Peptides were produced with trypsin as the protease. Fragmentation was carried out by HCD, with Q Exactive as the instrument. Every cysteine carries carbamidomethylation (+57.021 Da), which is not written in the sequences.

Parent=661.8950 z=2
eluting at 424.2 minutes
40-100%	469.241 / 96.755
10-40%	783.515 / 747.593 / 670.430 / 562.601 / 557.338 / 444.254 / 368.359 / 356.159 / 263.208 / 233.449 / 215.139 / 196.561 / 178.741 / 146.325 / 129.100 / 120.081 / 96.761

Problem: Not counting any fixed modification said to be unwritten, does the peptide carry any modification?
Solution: Yes, this peptide carries cyclisation to pyroglutamate on the N-terminus.

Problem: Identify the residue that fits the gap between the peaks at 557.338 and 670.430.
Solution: Gap: 113.092 | Match: leucine or isoleucine (L/I) | Residue mass: 113.084

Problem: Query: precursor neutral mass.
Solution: Neutral mass = 2 × (m/z − 1.00728) = 1321.775 Da.

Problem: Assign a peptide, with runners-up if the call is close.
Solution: (-17.03)-QFPLALILAPTR [0.99]

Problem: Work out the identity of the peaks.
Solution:
y4+	444.254
y5+	557.338
y6+	670.430
y7+	783.515
b3+	356.159
b4+	469.241
imm(F)	120.081